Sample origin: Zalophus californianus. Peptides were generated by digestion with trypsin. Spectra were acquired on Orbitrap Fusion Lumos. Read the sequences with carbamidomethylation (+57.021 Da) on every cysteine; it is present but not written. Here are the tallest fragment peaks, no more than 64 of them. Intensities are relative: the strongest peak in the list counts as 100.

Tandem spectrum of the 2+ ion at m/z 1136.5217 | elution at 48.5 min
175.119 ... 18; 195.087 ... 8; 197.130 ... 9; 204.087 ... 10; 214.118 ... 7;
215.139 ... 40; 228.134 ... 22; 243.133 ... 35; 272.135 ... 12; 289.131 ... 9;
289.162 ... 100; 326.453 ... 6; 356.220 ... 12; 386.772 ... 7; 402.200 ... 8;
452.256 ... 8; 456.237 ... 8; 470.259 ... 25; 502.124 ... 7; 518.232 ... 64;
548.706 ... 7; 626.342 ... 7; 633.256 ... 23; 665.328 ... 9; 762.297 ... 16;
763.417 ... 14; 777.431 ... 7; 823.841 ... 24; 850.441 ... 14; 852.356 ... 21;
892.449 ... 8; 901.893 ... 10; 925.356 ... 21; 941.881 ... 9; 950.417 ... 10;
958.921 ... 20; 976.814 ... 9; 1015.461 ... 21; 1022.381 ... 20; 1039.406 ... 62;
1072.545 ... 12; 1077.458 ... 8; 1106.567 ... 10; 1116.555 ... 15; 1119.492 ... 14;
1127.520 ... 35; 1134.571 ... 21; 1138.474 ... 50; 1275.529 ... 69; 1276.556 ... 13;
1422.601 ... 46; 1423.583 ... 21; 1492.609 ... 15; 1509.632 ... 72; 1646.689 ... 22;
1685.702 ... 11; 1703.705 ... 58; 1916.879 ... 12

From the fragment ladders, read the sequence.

From precursor m/z 1136.5217 and charge 2+, the neutral mass comes to 2271.029 Da.

Here is the y series, read from the C-terminus and starting from water plus a proton (19.018):
y1 175.119: +156.101 = R
y2 289.162: +114.043 = N
y4 518.232: +229.070 = a gap consistent with D + N
y5 633.256: +115.024 = D
y6 762.297: +129.041 = E
y7 925.356: +163.059 = Y
y8 1039.406: +114.050 = N
y9 1138.474: +99.068 = V
y10 1275.529: +137.055 = H
y11 1422.601: +147.072 = F
y12 1509.632: +87.031 = S
y13 1646.689: +137.057 = H
y14 1703.705: +57.016 = G
The whole peptide (MH+) lies 568.33 above the last y ion, matching an unresolved gap

b ions: N-terminus first, starting mass one proton (1.007):
b2 243.133: +242.126 = a gap consistent with E + L/I, or K + N
b3 356.220: +113.087 = L/I
b4 470.259: +114.039 = N
b(n) 626.342: +156.083 = a gap consistent with R, or G + V
b(n) 763.417: +137.075 = H
b(n) 850.441: +87.024 = S
b(n) 1134.571: +284.130 = a gap consistent with F + H

Between the cleavages of b 470.259 and y 1703.705, by the precursor mass: 99.08 = V

That gives {242.126}LNVGHSFHVNYED{229.070}NR; these steps do not settle the rest. Any L could be I.

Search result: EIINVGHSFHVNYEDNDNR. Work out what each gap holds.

The gap of 242.126 is EI, calculated 242.127.
The gap of 229.070 is ND, calculated 229.070.
The peptide's calculated mass is 2271.030 Da.

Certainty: high, 99%
Fragment ions:
mz,ion
175.119,y1
195.087,internal GH
214.118,internal NV
215.139,a2
228.134,internal IN
243.133,b2
272.135,y2-17
289.162,y2
356.220,b3
452.256,b4-18
470.259,b4
518.232,y4
626.342,b6
633.256,y5
665.328,b12-18^2+
762.297,y6
763.417,b7
823.841,y13^2+
850.441,b8
852.356,y14^2+
901.893,y15^2+
925.356,y7
958.921,y16^2+
1015.461,y17^2+
1022.381,y8-17
1039.406,y8
1106.567,a10
1116.555,b10-18
1127.520,prec-18^2+
1134.571,b10
1138.474,y9
1275.529,y10
1422.601,y11
1492.609,y12-17
1509.632,y12
1646.689,y13
1685.702,y14-18
1703.705,y14